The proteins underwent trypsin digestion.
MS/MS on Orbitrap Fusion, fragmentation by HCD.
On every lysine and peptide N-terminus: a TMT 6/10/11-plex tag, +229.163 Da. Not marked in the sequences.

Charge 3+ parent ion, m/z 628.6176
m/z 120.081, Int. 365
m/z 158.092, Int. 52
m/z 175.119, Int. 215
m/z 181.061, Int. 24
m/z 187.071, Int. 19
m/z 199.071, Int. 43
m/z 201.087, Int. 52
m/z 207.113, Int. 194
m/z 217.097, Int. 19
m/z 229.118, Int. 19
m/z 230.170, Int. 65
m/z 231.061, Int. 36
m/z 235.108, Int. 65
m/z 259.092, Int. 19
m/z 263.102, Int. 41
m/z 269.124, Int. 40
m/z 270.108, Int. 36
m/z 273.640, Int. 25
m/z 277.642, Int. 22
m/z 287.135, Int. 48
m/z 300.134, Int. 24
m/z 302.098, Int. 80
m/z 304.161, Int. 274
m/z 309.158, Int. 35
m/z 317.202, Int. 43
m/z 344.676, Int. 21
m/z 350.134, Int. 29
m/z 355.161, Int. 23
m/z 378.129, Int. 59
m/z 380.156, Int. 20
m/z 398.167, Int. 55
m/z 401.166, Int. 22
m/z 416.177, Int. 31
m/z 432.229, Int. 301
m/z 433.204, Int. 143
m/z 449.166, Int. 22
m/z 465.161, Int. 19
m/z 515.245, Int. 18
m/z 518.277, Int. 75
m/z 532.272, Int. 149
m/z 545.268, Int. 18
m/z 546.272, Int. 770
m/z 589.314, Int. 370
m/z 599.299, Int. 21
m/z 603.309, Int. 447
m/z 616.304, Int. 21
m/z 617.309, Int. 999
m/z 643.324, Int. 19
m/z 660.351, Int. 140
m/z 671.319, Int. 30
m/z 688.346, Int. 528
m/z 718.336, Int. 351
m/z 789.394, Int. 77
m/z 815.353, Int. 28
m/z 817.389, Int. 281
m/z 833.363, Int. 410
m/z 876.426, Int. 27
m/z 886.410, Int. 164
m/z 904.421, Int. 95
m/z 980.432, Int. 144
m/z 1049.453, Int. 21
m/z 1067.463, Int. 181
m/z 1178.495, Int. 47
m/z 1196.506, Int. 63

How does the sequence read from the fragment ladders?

Precursor m/z = 628.6176, charge = 3+, neutral mass = 1882.831 Da.

y series (read from the C-terminus; start 19.018, water plus a proton):
y1 175.119: +156.101 = R
y2 304.161: +129.042 = E
y3 433.204: +129.043 = E
y4 532.272: +99.068 = V
y5 603.309: +71.037 = A
y6 718.336: +115.027 = D
y7 833.363: +115.027 = D
y8 980.432: +147.069 = F
y9 1067.463: +87.031 = S
y10 1196.506: +129.043 = E
The gap from the last y ion to the whole peptide (MH+) is 687.33, which corresponds to a gap, not read here

Here is the b series, read from the N-terminus and starting from a proton (1.007):
b1 317.202: +316.195 = S with the terminal +229.16
b2 432.229: +115.027 = D
b3 546.272: +114.043 = N
b4 617.309: +71.037 = A
b5 688.346: +71.037 = A
b6 817.389: +129.043 = E
b7 904.421: +87.032 = S

Peptide match SDNAAESFDDAVEER; calc. mass 1882.838 Da.

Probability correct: 99%
Ion assignments: 120.081 [immonium F], 158.092 [y1-NH3+], 175.119 [y1+], 187.071 [DA internal], 201.087 [AE internal], 207.113 [SF-CO internal], 217.097 [SF-H2O internal], 229.118 [VE internal], 230.170 [cleaved tag], 231.061 [DD internal], 235.108 [SF internal], 259.092 [EE internal], 263.102 [FD internal], 287.135 [y2-NH3+], 302.098 [DDA internal], 304.161 [y2+], 317.202 [b1+], 350.134 [SFD internal], 378.129 [FDD internal], 401.166 [DDAV internal], 416.177 [y3-NH3+], 432.229 [b2+], 433.204 [y3+], 449.166 [FDDA internal], 465.161 [SFDD internal], 515.245 [y4-NH3+], 518.277 [a3+], 532.272 [y4+], 546.272 [b3+], 589.314 [a4+], 599.299 [b4-H2O+], 603.309 [y5+], 617.309 [b4+], 660.351 [a5+], 671.319 [b5-NH3+], 688.346 [b5+], 718.336 [y6+], 789.394 [a6+], 815.353 [y7-H2O+], 817.389 [b6+], 833.363 [y7+], 876.426 [a7+], 886.410 [b7-H2O+], 904.421 [b7+], 980.432 [y8+], 1049.453 [y9-H2O+], 1067.463 [y9+], 1178.495 [y10-H2O+], 1196.506 [y10+]